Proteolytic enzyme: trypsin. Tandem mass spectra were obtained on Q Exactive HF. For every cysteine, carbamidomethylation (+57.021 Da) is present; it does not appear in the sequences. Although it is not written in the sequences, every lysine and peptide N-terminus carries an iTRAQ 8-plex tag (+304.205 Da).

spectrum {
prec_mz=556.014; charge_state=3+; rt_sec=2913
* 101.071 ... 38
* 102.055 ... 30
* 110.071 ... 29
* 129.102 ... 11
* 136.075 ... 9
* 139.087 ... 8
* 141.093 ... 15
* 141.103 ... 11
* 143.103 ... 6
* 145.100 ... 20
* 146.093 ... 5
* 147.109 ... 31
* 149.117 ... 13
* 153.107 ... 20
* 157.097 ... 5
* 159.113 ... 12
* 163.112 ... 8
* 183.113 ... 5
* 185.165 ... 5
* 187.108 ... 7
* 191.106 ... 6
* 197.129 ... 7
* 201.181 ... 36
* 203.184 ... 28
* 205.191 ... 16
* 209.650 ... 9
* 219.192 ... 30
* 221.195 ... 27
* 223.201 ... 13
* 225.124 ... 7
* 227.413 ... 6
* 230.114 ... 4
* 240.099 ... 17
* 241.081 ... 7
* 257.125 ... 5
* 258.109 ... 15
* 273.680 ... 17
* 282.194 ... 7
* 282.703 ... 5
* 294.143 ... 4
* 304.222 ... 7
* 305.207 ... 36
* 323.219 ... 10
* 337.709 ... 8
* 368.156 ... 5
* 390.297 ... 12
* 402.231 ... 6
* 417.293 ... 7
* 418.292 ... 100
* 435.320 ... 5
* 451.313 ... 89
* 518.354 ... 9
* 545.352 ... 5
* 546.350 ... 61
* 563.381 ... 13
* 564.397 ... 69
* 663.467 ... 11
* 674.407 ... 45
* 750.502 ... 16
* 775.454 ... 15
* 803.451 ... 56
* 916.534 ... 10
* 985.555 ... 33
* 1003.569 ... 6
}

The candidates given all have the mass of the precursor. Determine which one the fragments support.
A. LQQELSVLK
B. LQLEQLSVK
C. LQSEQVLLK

The peptide is LQQELSVLK (A). Matched b and y ions: 11 for A, 5 for B and 5 for C.

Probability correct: 0.99
Matched peaks: 101.071 Imm-Q; 102.055 Imm-E; 159.113 int(SV-CO); 187.108 int(SV); 282.703 y2++; 390.297 a1; 418.292 b1; 451.313 y1; 518.354 a2; 546.350 b2; 564.397 y2; 663.467 y3; 674.407 b3; 750.502 y4; 775.454 a4; 803.451 b4; 916.534 b5; 985.555 b6-H2O; 1003.569 b6